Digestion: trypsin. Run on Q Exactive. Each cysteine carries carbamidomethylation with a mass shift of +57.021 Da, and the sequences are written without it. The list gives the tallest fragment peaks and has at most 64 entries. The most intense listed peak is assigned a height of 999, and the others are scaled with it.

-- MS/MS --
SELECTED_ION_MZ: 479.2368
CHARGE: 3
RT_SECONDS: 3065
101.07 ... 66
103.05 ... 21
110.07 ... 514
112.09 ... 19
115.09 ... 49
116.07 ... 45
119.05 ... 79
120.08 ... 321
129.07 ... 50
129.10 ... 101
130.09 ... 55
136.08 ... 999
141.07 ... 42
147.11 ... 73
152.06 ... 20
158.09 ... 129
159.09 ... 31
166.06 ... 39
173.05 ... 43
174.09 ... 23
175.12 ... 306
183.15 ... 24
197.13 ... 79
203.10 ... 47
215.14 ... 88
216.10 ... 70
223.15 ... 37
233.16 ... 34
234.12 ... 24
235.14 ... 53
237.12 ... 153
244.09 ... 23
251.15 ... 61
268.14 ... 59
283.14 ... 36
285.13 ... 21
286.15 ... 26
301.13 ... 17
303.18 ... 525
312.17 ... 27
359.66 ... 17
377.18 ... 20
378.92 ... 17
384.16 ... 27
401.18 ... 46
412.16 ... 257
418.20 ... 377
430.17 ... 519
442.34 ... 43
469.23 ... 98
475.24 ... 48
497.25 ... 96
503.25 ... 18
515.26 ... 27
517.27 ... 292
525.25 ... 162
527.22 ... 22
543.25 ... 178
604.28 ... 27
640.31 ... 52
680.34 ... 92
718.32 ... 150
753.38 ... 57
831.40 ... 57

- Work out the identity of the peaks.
  y1 +R 175.12; y2 +H 312.17; y3 +Y 475.24; y4 +E 604.28; y5 +N 718.32; y5++ 359.66; y6 +L 831.40; y1-NH3 158.09; a2 215.14; Imm-H 110.07; Imm-R-NH3 112.09; Imm-F 120.08; Imm-Y 136.08

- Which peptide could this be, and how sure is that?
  {"ELTNFLNEYHR": "99%"}
Likely also present: EYHIPLYVDGAR, charge 3, m/z 478.25; its peaks: y3 303.18; y4 418.20; b3 430.17; y5 517.27; b4 543.25; b5 640.31; b6 753.38